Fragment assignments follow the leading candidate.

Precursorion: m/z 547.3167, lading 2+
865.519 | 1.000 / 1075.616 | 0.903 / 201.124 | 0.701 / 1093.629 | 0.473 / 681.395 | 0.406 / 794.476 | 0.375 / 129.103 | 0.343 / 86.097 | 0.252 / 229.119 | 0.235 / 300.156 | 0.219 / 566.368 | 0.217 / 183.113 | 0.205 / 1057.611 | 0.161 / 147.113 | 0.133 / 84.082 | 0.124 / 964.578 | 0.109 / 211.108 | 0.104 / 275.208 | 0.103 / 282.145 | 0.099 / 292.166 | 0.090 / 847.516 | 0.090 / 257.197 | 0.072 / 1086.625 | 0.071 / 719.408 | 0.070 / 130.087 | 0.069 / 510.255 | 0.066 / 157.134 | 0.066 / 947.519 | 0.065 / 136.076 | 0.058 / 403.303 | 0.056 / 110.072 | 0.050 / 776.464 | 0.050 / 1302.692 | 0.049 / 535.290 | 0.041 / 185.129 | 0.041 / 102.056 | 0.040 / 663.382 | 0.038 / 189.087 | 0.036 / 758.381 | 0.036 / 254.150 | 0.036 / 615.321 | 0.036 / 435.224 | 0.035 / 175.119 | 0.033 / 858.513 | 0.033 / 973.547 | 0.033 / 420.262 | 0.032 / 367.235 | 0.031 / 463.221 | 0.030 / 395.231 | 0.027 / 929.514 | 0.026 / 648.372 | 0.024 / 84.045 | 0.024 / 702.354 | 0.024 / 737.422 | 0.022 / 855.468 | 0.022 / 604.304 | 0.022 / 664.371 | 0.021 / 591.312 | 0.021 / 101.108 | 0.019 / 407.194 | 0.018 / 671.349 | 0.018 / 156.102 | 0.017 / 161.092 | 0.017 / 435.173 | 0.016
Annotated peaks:
* 84.045 = imm. E-H2O
* 84.082 = imm. K-NH3
* 86.097 = imm. L/I
* 101.108 = imm. K
* 102.056 = a1
* 129.103 = y1-H2O
* 130.087 = y1-NH3
* 136.076 = imm. Y
* 147.113 = y1
* 157.134 = int AL-CO
* 185.129 = int AL
* 201.124 = a2
* 211.108 = b2-H2O
* 229.119 = b2
* 257.197 = y2-H2O
* 275.208 = y2
* 282.145 = b3-H2O
* 292.166 = int YK
* 300.156 = b3
* 395.231 = b4-H2O
* 403.303 = y3
* 407.194 = int DYK
* 420.262 = int YKK
* 463.221 = int ALDY
* 510.255 = b5-H2O
* 535.290 = int DYKK
* 566.368 = y4
* 663.382 = y5-H2O
* 664.371 = y5-NH3
* 681.395 = y5
* 776.464 = y6-H2O
* 794.476 = y6
* 865.519 = y7
* 929.514 = b8-H2O
* 947.519 = b8
* 964.578 = y8
* 1093.629 = p
Potential peptides:
- EVALDYKKK: 99%
Modifications: none | Elemental formula: C50H84N12O15 | Calculated monoisotopic mass: 1092.6179 Da | Precursor error: +0.9 ppm | Matched intensity: 73% | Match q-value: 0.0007 | Source protein: Spectrin beta chain, non-erythrocytic 1 (SPTBN1, Q01082) | Species: Homo sapiens | Stretches of unproven order: none

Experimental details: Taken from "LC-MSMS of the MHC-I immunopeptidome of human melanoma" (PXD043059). Organism: Homo sapiens. Experimental condition: extract: MHC class I immunoprecipitated peptides. The spectra come from peptides that were not subjected to protease digestion. The mass spectrometer was orbitrap.